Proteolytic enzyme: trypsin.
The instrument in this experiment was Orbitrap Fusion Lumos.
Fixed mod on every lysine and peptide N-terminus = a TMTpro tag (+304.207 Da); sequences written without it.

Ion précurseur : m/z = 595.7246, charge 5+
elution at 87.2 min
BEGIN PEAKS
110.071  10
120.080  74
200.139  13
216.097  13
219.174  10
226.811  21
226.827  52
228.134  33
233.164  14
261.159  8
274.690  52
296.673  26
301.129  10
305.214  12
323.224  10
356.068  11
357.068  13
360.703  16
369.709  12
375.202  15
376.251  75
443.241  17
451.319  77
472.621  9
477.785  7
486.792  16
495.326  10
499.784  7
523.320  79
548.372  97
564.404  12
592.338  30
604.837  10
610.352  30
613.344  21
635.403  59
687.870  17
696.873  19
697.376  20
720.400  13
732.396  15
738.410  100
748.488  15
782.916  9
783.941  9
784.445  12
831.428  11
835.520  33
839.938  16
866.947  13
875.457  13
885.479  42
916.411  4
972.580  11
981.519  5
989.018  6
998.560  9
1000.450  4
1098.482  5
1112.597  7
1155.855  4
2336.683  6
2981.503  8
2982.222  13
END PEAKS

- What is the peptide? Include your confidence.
  - AFSQFLNLANTAEQYHSISPK (0.99)

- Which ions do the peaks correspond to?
  110.071 (immonium H), 120.080 (immonium F), 200.139 (LN-CO internal), 216.097 (SQ internal), 228.134 (LN internal), 233.164 (FL-CO internal), 261.159 (FL internal), 274.690 (y2++), 301.129 (YH internal), 305.214 (whole tag), 375.202 (FLN internal), 376.251 (b1), 451.319 (y1), 477.785 (y6-H2O++), 486.792 (y6++), 495.326 (a2), 523.320 (b2), 548.372 (y2), 592.338 (b3-H2O), 610.352 (b3), 635.403 (y3), 687.870 (y9-H2O++), 696.873 (y9++), 697.376 (y16+++), 720.400 (b4-H2O), 732.396 (y10++), 738.410 (b4), 748.488 (y4), 782.916 (y11++), 831.428 (y12-NH3++), 835.520 (y5), 839.938 (y12++), 866.947 (y13-NH3++), 875.457 (y13++), 885.479 (b5), 972.580 (y6), 989.018 (y15++), 998.560 (b6), 1112.597 (b7)

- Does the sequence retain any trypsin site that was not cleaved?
  No missed sites.